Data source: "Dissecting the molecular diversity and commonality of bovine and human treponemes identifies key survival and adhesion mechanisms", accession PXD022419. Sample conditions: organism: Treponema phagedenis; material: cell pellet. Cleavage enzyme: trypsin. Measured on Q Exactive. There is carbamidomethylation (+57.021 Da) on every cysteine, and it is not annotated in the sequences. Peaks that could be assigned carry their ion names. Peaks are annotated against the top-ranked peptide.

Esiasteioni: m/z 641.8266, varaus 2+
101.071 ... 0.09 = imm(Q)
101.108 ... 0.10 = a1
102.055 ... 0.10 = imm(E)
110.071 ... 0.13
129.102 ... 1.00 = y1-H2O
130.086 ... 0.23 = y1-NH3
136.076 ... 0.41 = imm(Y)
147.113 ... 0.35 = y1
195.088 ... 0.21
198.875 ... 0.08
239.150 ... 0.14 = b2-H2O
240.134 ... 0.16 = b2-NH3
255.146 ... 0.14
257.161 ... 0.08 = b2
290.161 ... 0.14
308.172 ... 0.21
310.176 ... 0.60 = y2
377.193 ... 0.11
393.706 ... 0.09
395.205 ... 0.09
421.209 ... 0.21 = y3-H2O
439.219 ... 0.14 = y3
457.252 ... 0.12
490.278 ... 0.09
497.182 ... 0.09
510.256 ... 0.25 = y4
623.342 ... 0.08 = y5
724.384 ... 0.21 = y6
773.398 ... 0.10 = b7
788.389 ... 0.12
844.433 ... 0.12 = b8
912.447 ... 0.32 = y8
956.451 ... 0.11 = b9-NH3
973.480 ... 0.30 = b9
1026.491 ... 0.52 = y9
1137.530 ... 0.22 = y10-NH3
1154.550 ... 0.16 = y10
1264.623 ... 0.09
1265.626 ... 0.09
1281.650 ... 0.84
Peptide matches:
1. KQNGMTLAEYK | 99%
Matched intensity: 69%
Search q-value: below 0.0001
Protein match: Basic membrane protein (tpn39b, A0A0B7GTT8)
Position in protein: 131-141
Observed mass: 1281.639 Da
Order not fixed by the main ion series: G4-M5